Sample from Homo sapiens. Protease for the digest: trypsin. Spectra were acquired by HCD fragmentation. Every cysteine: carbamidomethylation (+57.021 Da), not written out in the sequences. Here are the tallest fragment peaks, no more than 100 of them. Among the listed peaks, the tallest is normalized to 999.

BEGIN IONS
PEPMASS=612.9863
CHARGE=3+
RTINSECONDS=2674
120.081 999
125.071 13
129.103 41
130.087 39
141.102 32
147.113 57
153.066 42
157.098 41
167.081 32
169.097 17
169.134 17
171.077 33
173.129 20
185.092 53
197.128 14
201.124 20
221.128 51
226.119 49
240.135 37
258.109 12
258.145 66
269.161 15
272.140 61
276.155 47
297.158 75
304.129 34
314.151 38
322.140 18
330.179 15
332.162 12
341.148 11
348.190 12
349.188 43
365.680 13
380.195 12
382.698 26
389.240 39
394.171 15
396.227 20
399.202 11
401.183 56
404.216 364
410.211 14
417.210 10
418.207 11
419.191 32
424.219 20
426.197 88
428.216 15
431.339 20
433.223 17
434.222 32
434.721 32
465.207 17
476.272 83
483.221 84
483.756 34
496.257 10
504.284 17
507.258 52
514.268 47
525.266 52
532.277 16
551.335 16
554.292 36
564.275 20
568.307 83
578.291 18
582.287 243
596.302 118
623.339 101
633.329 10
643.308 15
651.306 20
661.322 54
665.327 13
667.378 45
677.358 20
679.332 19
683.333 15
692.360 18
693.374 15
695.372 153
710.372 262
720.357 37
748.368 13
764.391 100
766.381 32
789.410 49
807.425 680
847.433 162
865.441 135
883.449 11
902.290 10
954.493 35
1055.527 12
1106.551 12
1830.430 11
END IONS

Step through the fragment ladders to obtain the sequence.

Converting the precursor at m/z 612.9863 (3+) to neutral mass gives 1835.937 Da.

The y ions, taken from the C-terminus, build up from water plus a proton (19.018):
y1 147.113: +128.095 = K
y2 276.155: +129.042 = E
y3 389.240: +113.085 = L/I
y4 476.272: +87.032 = S
y5 623.339: +147.067 = F
y6 710.372: +87.033 = S
y7 807.425: +97.053 = P
y8 954.493: +147.068 = F
The whole peptide (MH+) lies 882.45 above the last y ion, matching a gap (residues unknown)

b series (read from the N-terminus; start 1.007, a proton):
b2 197.128: +196.121 = a gap that may be P + V (this step gives no order)
b 396.227: +199.099 = a gap that may be A + Q (this step gives no order)
b 525.266: +129.039 = E
b 582.287: +57.021 = G
b 695.372: +113.085 = L/I
b 883.449: +188.077 = a gap that may be G + M, or S + T (this step gives no order)

That gives [gap 196.121][gap 199.099]EGL[gap 188.077]FPSFSLEK; these steps do not settle the rest. Read L as L or I.

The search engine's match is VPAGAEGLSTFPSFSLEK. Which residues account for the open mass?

196.121 Da is VP, whose residues add up to 196.121.
199.099 Da is AGA, whose residues add up to 199.096.
188.077 Da is ST, whose residues add up to 188.080.
The whole peptide comes to 1835.931 Da, against 1835.937 measured.

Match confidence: 99%
Annotation: 120.081 [imm F] | 129.103 [y1-H2O+] | 130.087 [y1-NH3+] | 141.102 [int(PA-CO)] | 147.113 [y1+] | 157.098 [int(PS-CO)] | 167.081 [int(PS-H2O)] | 169.097 [int(PA)] | 169.134 [a2+] | 173.129 [int(LS-CO)] | 185.092 [int(PS)] | 197.128 [b2+] | 201.124 [int(LS)] | 226.119 [int(PAG)] | 258.109 [int(GAE)] | 258.145 [y2-H2O+] | 276.155 [y2+] | 297.158 [int(PAGA)] | 304.129 [int(SFS-H2O)] | 314.151 [int(FPS-H2O)] | 322.140 [int(SFS)] | 330.179 [int(FSL-H2O)] | 332.162 [int(FPS)] | 348.190 [int(FSL)] | 389.240 [y3+] | 396.227 [b5+] | 404.216 [y7++] | 419.191 [int(PSFS)] | 426.197 [int(PAGAE)] | 476.272 [y4+] | 483.221 [int(PAGAEG)] | 507.258 [b6-H2O+] | 525.266 [b6+] | 532.277 [int(PSFSL)] | 554.292 [a7+] | 564.275 [b7-H2O+] | 582.287 [b7+] | 623.339 [y5+] | 661.322 [int(PSFSLE)] | 667.378 [a8+] | 677.358 [b8-H2O+] | 692.360 [y6-H2O+] | 695.372 [b8+] | 710.372 [y6+] | 748.368 [y14-NH3++] | 764.391 [b9-H2O+] | 789.410 [y7-H2O+] | 807.425 [y7+] | 865.441 [b10-H2O+] | 883.449 [b10+] | 954.493 [y8+]